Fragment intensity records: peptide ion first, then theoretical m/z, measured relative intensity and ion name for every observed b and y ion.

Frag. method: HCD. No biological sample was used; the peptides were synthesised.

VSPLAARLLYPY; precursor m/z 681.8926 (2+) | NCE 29
187.108 30 b2
279.134 999 y2
442.197 200 y3
461.298 10 b9++
468.282 10 b5
588.842 180 y10++
695.420 10 b7
808.504 20 b8
824.466 20 y6
895.504 60 y7
921.588 200 b9
966.541 110 y8
1079.625 30 y9
1084.651 420 b10
1176.678 60 y10

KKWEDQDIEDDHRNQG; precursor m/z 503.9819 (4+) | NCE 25
129.102 83 b2++
306.154 250 y5++
344.177 416 b5++
363.668 999 y6++
421.181 166 y7++
465.719 250 b7++
474.242 83 y4
485.702 333 y8++
542.244 500 y9++
586.243 83 y14+++
599.758 916 y10++
628.942 333 y15+++
644.296 500 b10++
663.787 333 y11++
701.810 83 b11++

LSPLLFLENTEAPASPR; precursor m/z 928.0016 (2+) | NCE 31
175.119 40 y1
201.123 50 b2
272.172 270 y2
298.176 310 b3
359.204 150 y3
411.260 440 b4
430.241 20 y4
524.344 200 b5
527.294 999 y5
598.331 559 y6
671.413 210 b6
727.373 300 y7
784.497 80 b7
827.944 170 y15++
828.421 490 y8
913.539 40 b8
942.464 659 y9
1071.506 929 y10
1128.630 50 b10
1184.591 889 y11
1331.659 989 y12
1444.743 300 y13

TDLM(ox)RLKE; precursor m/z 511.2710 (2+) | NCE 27
148.060 170 y1
217.082 569 b2
276.155 270 y2
317.155 20 b5++
330.166 120 b3
346.692 10 y5++
389.239 50 y3
403.234 999 y6++
437.744 519 b7++
460.747 280 y7++
477.201 40 b4
545.341 320 y4
633.302 130 b5
692.376 290 y5
746.387 539 b6
805.460 430 y6
874.482 140 b7
920.487 100 y7

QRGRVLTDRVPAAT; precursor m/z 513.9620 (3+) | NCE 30
120.066 999 y1
191.103 274 y2
249.648 369 b4++
299.183 68 b5++
355.725 96 b6++
359.193 219 y4
406.248 41 b7++
458.261 82 y5
463.762 958 b8++
498.290 41 b4
541.812 164 b9++
591.347 123 b10++
614.362 493 y6
628.359 233 y12++
675.392 55 b12++
710.910 109 b13++
729.389 82 y7
830.437 123 y8
943.521 55 y9
1042.589 82 y10

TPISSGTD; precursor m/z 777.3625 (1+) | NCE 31
199.108 779 b2
292.114 240 y3
312.192 989 b3
399.224 999 b4
466.178 599 y5
543.277 340 b6
676.315 559 y7

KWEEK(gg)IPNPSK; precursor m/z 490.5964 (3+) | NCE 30
147.113 40 y1
234.145 40 y2
271.650 200 y5++
315.182 30 b2
331.198 500 y3
408.206 90 b5++
444.224 50 b3
445.241 100 y4
464.748 30 b6++
513.274 10 b7++
542.293 999 y5
570.296 10 b8++
573.267 60 b4
655.377 70 y6
815.405 170 b5
928.489 70 b6

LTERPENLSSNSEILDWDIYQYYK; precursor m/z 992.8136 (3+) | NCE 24
147.113 100 y1
215.139 30 b2
310.176 170 y2
473.239 200 y3
477.256 20 b8++
500.283 80 b4
520.772 30 b9++
589.779 30 y8++
601.298 160 y4
621.310 40 b11++
664.826 160 b12++
703.835 30 y10++
729.347 400 b13++
760.377 30 y11++
764.361 290 y5
785.889 250 b14++
840.421 60 b7
842.431 110 b15++
877.445 150 y6
899.945 130 b16++
953.505 150 b8
992.472 290 y7
992.984 999 b17++
1040.537 110 b9
1050.498 70 b18++
1107.040 30 b19++
1127.569 70 b10
1178.552 270 y8
1241.612 70 b11
1252.601 20 b21++
1293.579 410 y9
1328.644 40 b12
1406.663 300 y10
1457.687 160 b13
1519.747 90 y11
1570.771 80 b14
1648.789 20 y12
1683.855 10 b15

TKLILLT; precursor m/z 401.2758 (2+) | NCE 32
120.066 999 y1
230.150 250 b2
233.150 170 y2
343.234 280 b3
456.318 679 b4
569.402 529 b5
682.486 70 b6

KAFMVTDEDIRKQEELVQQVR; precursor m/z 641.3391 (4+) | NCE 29
175.119 304 y1
200.139 130 b2
265.656 43 y4++
274.187 87 y2
315.190 87 y5++
347.208 87 b3
402.246 304 y3
478.248 130 b4
509.298 434 y12+++
530.305 999 y4
577.317 174 b5
590.655 174 y14+++
607.633 87 b15+++
628.997 43 y15+++
629.373 608 y5
645.328 174 b16+++
653.827 43 b11++
662.680 130 y16+++
678.364 130 b6
695.703 130 y17+++
739.383 217 y18+++
742.457 217 y6
763.444 174 y12++
781.903 43 b13++
788.406 261 y19+++
793.391 87 b7
812.085 217 y20+++
820.958 87 y13++
846.425 43 b14++
871.500 87 y7
885.479 174 y14++
910.946 130 b15++
942.992 174 y15++
967.488 87 b16++
993.516 348 y16++
1037.461 174 b9
1043.050 174 y17++
1108.571 87 y18++

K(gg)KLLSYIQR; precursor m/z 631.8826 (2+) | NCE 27
175.119 170 y1
303.178 70 y2
371.240 380 b2
416.262 50 y3
484.324 220 b3
510.814 60 y8++
579.325 80 y4
597.408 180 b4
666.357 380 y5
684.440 40 b5
779.441 460 y6
847.504 30 b6
892.525 999 y7
960.588 50 b7
1020.620 120 y8
1088.646 50 b8

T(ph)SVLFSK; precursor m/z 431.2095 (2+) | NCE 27
147.113 100 y1
234.145 190 y2
247.652 20 y4++
297.186 50 y5++
340.703 80 y6++
368.122 20 b3
381.213 310 y3
494.297 799 y4
593.366 370 y5
680.398 999 y6

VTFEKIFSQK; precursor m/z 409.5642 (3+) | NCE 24
138.089 10 y2++
147.113 50 y1
201.123 140 b2
255.140 10 y4++
362.203 50 y3
375.729 40 y6++
440.250 60 y7++
509.272 100 y4
513.785 779 y8++
564.308 999 y9++
605.329 20 b5
622.356 90 y5
750.451 100 y6
879.493 100 y7